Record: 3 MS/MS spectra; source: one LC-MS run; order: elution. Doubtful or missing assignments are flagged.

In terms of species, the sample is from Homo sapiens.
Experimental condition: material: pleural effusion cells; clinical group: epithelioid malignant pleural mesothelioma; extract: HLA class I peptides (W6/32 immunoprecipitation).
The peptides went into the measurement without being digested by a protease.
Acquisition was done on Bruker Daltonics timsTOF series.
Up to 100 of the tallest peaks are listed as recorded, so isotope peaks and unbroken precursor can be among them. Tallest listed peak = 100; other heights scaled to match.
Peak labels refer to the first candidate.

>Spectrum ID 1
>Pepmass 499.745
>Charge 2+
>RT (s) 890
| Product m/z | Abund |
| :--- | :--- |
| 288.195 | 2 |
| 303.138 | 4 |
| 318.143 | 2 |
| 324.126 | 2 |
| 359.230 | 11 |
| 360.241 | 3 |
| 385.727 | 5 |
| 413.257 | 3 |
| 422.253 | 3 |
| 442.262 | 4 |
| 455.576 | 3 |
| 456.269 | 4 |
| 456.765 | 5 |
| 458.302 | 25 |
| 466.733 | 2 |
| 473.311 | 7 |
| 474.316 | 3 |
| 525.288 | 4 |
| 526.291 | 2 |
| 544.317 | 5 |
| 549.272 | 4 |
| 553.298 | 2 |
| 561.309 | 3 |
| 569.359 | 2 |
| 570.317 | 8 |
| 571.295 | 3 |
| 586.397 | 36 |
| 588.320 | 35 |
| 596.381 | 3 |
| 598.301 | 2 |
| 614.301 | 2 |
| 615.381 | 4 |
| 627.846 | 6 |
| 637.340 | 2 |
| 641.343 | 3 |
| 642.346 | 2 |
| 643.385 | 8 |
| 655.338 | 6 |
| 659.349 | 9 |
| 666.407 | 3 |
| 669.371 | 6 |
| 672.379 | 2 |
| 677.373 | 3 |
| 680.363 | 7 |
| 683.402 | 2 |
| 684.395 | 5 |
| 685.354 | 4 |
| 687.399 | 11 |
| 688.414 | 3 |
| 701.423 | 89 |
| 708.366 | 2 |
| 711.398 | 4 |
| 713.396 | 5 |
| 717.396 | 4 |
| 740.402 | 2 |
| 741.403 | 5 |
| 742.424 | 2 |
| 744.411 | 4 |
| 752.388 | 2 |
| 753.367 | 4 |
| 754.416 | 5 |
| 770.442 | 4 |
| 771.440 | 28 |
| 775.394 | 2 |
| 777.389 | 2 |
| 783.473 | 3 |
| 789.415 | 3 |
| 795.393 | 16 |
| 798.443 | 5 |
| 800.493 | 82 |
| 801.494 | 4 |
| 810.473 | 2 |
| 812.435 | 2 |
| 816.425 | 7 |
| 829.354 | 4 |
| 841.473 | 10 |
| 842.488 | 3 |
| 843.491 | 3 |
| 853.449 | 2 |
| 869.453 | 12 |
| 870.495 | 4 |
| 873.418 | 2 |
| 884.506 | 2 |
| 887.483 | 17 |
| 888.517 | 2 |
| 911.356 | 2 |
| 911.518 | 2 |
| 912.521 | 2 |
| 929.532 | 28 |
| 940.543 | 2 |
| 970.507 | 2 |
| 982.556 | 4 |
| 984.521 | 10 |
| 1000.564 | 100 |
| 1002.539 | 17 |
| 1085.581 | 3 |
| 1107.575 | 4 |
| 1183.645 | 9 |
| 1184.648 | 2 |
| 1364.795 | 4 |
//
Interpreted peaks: none
Proposed sequence: no reliable match
Observed mass: 997.475 Da

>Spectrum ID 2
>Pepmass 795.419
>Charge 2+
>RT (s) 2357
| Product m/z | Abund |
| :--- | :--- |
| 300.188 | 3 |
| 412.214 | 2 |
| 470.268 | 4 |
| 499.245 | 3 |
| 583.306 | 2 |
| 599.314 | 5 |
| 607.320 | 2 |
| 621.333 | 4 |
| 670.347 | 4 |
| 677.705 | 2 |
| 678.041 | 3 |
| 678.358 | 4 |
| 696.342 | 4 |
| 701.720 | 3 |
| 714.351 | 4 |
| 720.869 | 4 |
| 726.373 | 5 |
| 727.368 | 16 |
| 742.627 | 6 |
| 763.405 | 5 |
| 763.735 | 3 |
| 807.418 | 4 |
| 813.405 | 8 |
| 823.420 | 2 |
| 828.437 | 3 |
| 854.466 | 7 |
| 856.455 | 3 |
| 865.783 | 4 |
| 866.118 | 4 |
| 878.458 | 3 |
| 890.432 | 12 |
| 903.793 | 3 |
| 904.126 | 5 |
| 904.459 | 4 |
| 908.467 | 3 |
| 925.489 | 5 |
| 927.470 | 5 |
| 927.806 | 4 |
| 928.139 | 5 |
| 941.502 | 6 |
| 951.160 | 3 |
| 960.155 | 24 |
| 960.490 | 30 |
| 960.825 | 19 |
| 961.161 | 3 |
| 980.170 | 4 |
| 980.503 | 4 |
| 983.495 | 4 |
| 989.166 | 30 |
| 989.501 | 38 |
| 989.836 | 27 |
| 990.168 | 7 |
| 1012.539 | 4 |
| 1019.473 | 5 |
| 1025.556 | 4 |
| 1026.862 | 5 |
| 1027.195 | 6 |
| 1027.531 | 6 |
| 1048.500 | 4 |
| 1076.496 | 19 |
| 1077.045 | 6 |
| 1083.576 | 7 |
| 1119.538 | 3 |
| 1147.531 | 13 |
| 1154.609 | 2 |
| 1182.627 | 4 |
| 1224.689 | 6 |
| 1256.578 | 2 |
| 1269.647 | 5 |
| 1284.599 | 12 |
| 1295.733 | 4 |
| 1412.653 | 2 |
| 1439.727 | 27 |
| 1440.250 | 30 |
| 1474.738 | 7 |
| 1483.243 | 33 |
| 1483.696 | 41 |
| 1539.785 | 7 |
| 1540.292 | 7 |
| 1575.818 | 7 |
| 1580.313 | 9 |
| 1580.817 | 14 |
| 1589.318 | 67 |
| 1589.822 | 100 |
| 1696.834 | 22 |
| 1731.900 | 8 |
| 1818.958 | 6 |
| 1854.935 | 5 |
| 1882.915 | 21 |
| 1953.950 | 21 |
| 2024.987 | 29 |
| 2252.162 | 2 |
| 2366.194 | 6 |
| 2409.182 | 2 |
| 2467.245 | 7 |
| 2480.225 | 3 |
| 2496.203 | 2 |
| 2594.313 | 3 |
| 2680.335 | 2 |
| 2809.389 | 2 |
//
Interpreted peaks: none
Proposed sequence: unassigned
Observed mass: 1588.823 Da

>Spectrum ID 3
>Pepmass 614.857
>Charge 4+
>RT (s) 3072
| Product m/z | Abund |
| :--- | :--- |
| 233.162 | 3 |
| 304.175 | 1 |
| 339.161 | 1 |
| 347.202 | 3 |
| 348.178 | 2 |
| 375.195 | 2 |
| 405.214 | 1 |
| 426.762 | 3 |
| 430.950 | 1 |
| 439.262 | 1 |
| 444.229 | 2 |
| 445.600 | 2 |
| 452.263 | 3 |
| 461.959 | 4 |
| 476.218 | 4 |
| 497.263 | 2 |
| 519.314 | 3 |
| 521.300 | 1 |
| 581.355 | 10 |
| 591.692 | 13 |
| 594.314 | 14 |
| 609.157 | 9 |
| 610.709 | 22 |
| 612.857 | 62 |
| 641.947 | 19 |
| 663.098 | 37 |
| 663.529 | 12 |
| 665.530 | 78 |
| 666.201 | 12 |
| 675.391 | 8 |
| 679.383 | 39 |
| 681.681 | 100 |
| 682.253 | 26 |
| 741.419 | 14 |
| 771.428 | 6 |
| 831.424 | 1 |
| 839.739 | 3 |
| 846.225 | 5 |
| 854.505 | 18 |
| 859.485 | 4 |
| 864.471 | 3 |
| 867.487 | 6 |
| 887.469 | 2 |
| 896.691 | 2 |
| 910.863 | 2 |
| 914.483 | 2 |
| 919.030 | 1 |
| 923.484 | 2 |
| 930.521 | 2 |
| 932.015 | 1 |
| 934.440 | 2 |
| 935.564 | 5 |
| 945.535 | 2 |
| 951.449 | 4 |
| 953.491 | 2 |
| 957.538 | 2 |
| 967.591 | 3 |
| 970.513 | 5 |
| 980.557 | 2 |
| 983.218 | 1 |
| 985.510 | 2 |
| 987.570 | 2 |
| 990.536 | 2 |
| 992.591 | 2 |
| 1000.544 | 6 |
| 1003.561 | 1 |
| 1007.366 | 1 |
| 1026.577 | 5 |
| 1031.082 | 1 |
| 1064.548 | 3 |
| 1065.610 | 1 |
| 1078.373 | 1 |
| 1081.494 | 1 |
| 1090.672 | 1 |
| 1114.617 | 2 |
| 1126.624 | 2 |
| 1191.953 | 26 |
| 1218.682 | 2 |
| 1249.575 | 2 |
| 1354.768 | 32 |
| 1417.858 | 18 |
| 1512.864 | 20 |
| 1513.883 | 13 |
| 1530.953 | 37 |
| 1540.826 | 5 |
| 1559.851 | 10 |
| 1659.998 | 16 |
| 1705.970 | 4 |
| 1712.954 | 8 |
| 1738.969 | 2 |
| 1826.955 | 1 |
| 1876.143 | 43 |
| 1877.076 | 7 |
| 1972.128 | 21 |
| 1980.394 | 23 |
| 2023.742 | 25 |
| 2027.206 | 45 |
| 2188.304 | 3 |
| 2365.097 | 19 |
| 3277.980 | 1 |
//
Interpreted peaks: none
Proposed sequence: unknown
Observed mass: 2455.399 Da